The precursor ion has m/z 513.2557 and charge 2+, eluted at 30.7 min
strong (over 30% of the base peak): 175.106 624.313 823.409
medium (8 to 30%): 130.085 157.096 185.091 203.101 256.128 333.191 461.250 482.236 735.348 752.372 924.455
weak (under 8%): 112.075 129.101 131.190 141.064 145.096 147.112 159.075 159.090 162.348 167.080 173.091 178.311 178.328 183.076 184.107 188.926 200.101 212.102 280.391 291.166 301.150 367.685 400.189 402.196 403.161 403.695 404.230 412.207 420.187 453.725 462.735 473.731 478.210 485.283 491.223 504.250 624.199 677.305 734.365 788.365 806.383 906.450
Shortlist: {"TTAQYGAWK": "almost certain, 99%"}
Modifications: none
Molecular formula: C47H68N12O14
Monoisotopic mass: 1024.4978 Da
Error: -0.9 ppm
Cleavages seen: 8 of 8
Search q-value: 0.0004
Measured neutral mass: 1024.497 Da
Order not shown by the fragments: none
Ion assignments:
y1-H2O	129.101
y1-NH3	130.085
TA-CO internal	145.096
y1	147.112
immonium W	159.090
TA internal	173.091
a2	175.106
b2-H2O	185.091
AQ internal	200.101
b2	203.101
b3-H2O	256.128
TAQ internal	301.150
y2	333.191
b4	402.196
y7-NH3 2+	403.695
y3	404.230
y7 2+	412.207
AQYG internal	420.187
y8-H2O 2+	453.725
y4	461.250
y8 2+	462.735
YGAW internal	478.210
parent-H2O 2+	504.250
y5	624.313
y6-NH3	735.348
y6	752.372
y7-NH3	806.383
y7	823.409
y8-H2O	906.450
y8	924.455

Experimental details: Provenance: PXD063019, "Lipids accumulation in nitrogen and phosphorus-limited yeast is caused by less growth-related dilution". Species listed for the study: Yarrowia lipolytica and Rhodotorula toruloides. Experimental condition: strain: IFO0880; material: cells; method: label-free data-dependent acquisition, Orbitrap Fusion Lumos. Proteins were cut into peptides with trypsin. Fragmented using HCD.